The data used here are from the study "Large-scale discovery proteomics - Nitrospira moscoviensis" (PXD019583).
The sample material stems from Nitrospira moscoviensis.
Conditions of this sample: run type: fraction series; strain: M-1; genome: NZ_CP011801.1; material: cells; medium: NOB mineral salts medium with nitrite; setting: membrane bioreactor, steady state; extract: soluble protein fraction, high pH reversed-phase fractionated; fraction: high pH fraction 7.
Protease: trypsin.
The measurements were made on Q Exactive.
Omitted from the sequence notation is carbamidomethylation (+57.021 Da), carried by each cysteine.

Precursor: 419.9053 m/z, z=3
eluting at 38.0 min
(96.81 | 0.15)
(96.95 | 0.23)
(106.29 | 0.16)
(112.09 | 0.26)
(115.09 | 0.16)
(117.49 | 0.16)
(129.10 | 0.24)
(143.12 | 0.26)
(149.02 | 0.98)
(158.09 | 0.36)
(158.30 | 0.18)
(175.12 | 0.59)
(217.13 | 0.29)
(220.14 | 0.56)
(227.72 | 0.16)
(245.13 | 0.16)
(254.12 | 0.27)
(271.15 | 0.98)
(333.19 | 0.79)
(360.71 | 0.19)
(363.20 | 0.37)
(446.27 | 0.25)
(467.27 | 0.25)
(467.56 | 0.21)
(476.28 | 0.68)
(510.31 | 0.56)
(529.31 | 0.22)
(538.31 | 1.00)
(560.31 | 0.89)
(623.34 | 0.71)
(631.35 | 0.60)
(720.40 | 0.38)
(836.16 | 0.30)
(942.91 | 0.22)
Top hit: RNPVAPFITSR
Conf.: 0.99
Chemical formula: C56H92N18O15 | Precursor mass error: -3.9 ppm | Bonds covered: 7 of 10 | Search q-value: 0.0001 | Measured neutral mass: 1256.694 Da | Residues whose order the peaks leave open: R1-N2, P3-V4, T9-S10
Peak labels:
- 112.09: immonium R-NH3
- 158.09: y1-NH3
- 175.12: y1
- 245.13: y2-NH3
- 254.12: b2-NH3
- 271.15: b2
- 360.71: y6(2+)
- 363.20: y3
- 467.27: b4
- 476.28: y4
- 510.31: a5
- 538.31: b5
- 623.34: y5
- 720.40: y6